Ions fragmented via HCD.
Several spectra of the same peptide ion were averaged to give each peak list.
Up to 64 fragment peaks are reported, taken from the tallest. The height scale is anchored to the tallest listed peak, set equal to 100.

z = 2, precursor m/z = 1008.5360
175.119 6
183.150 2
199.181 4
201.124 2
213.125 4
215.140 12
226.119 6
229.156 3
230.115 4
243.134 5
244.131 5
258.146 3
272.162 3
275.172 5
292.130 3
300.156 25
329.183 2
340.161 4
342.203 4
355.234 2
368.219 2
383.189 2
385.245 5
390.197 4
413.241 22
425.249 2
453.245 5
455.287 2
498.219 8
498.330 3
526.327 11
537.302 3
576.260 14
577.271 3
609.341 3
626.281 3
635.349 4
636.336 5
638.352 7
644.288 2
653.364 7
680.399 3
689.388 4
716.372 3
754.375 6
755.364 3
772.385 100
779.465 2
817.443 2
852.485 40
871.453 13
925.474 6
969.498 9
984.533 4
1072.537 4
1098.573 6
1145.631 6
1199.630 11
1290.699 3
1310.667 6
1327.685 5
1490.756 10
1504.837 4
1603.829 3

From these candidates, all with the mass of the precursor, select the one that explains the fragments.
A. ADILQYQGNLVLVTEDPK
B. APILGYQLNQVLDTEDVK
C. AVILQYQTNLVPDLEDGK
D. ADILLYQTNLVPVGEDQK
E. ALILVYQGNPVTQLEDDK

ADILLYQTNLVPVGEDQK, candidate D.

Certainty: secure
Peaks accounted for:
m/z 772.39: y7
m/z 300.16: b3
m/z 413.24: b4
m/z 576.26: y5
m/z 871.45: y8
m/z 1199.63: y11
m/z 526.33: b5
m/z 1490.76: y13
m/z 498.22: internal PVGED
m/z 1145.63: b10
m/z 754.38: y7-H2O
m/z 1310.67: y12-NH3
m/z 1098.57: y10
m/z 1327.69: y12
m/z 385.25: a4
m/z 275.17: y2
m/z 390.20: y3
m/z 342.20: internal DIL
m/z 230.12: internal QT
m/z 689.39: b6
m/z 984.53: y9
m/z 755.36: y7-NH3
m/z 577.27: y5 13C
m/z 1603.83: y14
m/z 498.33: a5
m/z 258.15: y2-NH3
m/z 626.28: internal PVGEDQ
m/z 272.16: a3
m/z 292.13: internal YQ
m/z 455.29: internal DILL
m/z 817.44: b7
m/z 329.18: internal TNL
m/z 383.19: internal PVGE